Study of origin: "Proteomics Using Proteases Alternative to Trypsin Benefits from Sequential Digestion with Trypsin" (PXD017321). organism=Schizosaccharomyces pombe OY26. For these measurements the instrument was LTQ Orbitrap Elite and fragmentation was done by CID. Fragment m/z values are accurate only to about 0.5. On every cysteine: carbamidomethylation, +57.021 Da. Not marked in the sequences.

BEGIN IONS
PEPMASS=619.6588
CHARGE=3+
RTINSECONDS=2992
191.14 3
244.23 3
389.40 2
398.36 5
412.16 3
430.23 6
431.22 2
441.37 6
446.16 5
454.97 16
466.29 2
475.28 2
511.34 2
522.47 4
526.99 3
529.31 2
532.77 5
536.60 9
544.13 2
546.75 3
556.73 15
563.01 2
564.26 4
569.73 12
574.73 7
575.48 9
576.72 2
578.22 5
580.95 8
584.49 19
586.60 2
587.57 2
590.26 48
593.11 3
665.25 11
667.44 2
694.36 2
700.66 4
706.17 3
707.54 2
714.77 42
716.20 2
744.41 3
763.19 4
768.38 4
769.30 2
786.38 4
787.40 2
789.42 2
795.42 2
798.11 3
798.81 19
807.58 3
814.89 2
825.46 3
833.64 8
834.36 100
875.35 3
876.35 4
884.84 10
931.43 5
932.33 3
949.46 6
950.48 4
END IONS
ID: DQHSKQAIYTRVPAATA
Reliability: secure
Elemental formula: C80H129N25O26; Mass error: +0.3 ppm; Taxon: Schizosaccharomyces pombe; Neutral mass: 1855.955 Da
Annotation: y5 (430.23); y6 (529.31); y8 (786.38); y9 (949.46); y9++ (475.28); y15++ (807.58); b7 (795.42); b8++ (454.97); b9++ (536.60); b11++ (665.25); b12++ (714.77); b15++ (834.36); b15+++ (556.73); b16++ (884.84); b16+++ (590.26); y5-H2O (412.16); y16-H2O+++ (575.48); y5 isotope (431.22); y8 isotope (787.40); y9 isotope (950.48)